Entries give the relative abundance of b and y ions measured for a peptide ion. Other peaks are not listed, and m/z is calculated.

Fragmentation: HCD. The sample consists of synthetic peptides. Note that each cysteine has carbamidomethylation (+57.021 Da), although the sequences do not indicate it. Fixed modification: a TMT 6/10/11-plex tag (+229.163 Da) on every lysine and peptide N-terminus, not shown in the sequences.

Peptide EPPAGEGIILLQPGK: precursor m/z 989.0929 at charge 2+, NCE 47
359.213	999	b1+
376.276	460	y1+
433.297	270	y2+
456.266	300	b2+
530.350	979	y3+
553.318	20	b3+
624.355	110	b4+
658.409	40	y4+
681.377	70	b5+
771.493	30	y5+
810.419	70	b6+
867.441	280	b7+
884.577	30	y6+
980.525	110	b8+
1093.609	40	b9+

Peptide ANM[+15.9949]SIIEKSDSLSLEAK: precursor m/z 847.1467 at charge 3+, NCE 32
376.276	333	y1+
447.313	666	y2+
768.456	333	y10++
776.472	333	y5+
782.426	999	b10++
889.519	333	y12++
976.588	666	y7+

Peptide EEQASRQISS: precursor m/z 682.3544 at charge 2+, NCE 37
193.082	217	y2+
359.213	481	b1+
465.746	686	b6++
488.255	409	b2+
529.775	566	b7++
586.317	337	b8++
590.326	84	y5+
616.314	710	b3+
629.833	602	b9++
677.358	144	y6+
687.351	999	b4+
748.395	265	y7+
774.383	493	b5+
876.453	686	y8+
930.484	156	b6+
1005.496	939	y9+

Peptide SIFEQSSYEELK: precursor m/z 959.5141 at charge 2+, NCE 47
317.202	999	b1+
376.276	260	y1+
430.286	490	b2+
489.360	130	y2+
577.355	240	b3+
618.402	70	y3+
706.397	250	b4+
747.445	50	y4+
834.456	80	b5+
910.508	30	y5+
921.488	50	b6+
1008.520	30	b7+

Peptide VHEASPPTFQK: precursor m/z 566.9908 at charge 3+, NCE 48
233.652	390	b2++
298.174	450	b3++
329.239	999	b1+
333.692	160	b4++
376.276	839	y1+
377.208	80	b5++
425.255	30	y5++
425.735	20	b6++
466.298	959	b2+
473.782	30	y6++
504.334	390	y2+
595.340	480	b3+
651.403	290	y3+
666.377	210	b4+
752.450	210	y4+
753.409	100	b5+
849.503	140	y5+